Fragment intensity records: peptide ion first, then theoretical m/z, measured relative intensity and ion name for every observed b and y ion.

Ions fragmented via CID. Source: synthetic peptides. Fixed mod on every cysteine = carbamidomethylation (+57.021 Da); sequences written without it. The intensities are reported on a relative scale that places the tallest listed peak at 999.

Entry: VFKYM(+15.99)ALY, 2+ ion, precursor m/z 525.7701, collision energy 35
* 182.08: 390 (y1)
* 247.14: 120 (b2)
* 295.17: 60 (y2)
* 366.20: 50 (y3)
* 375.24: 30 (b3)
* 378.69: 70 (b6 2+)
* 435.23: 330 (b7 2+)
* 476.24: 10 (y7 2+)
* 513.24: 20 (y4)
* 538.30: 20 (b4)
* 676.30: 70 (y5)
* 685.34: 110 (b5)
* 756.37: 200 (b6)
* 804.40: 420 (y6)
* 869.46: 999 (b7)
* 951.46: 70 (y7)

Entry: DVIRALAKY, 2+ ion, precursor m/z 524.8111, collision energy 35
* 182.08: 220 (y1)
* 215.10: 40 (b2)
* 310.18: 110 (y2)
* 328.19: 10 (b3)
* 381.21: 70 (y3)
* 417.76: 70 (y7 2+)
* 434.27: 170 (b8 2+)
* 467.30: 180 (y8 2+)
* 484.29: 50 (b4)
* 494.30: 20 (y4)
* 555.32: 40 (b5)
* 565.33: 10 (y5)
* 668.41: 360 (b6)
* 721.44: 50 (y6)
* 739.45: 999 (b7)
* 834.52: 60 (y7)
* 867.54: 440 (b8)

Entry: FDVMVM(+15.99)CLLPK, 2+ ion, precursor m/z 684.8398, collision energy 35
* 244.17: 400 (y2)
* 263.10: 40 (b2)
* 315.69: 10 (y5 2+)
* 357.25: 190 (y3)
* 362.17: 130 (b3)
* 438.74: 30 (y7 2+)
* 470.33: 30 (y4)
* 493.21: 90 (b4)
* 504.26: 20 (y8 2+)
* 553.79: 250 (y9 2+)
* 592.28: 150 (b5)
* 611.31: 30 (y10 2+)
* 630.36: 150 (y5)
* 739.32: 80 (b6)
* 777.40: 400 (y6)
* 876.47: 310 (y7)
* 899.35: 20 (b7)
* 1007.51: 250 (y8)
* 1012.43: 280 (b8)
* 1106.58: 50 (y9)
* 1125.51: 999 (b9)
* 1221.60: 30 (y10)
* 1222.57: 50 (b10)